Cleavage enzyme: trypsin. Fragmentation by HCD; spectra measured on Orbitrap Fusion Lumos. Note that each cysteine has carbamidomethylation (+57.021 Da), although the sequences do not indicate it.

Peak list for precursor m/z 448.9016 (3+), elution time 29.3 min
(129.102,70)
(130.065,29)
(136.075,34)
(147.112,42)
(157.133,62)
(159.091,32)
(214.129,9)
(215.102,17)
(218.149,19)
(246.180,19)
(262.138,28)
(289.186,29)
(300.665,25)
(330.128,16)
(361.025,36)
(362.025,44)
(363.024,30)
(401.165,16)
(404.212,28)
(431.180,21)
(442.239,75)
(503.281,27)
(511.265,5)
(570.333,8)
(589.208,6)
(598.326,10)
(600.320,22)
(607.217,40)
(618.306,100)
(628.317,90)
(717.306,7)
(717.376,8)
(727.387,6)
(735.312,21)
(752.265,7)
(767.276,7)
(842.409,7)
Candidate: GRVEWVDVDAAK (0.99)
PTMs: none; Chemical formula: C59H93N17O19; Calculated monoisotopic mass: 1343.6834 Da; Precursor mass error: -0.3 ppm; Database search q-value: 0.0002; Observed mass: 1343.683 Da; Residues whose order the peaks leave open: G1-R2, V3-E4
Peak assignments: 129.102: y1-H2O, 147.112: y1, 159.091: immonium W, 214.129: b2, 215.102: VD internal, 218.149: y2, 289.186: y3, 330.128: DVD internal, 401.165: DVDA internal, 404.212: y4, 442.239: b4, 503.281: y5, 600.320: a5, 618.306: y6, 628.317: b5, 717.376: y7, 727.387: b6, 842.409: b7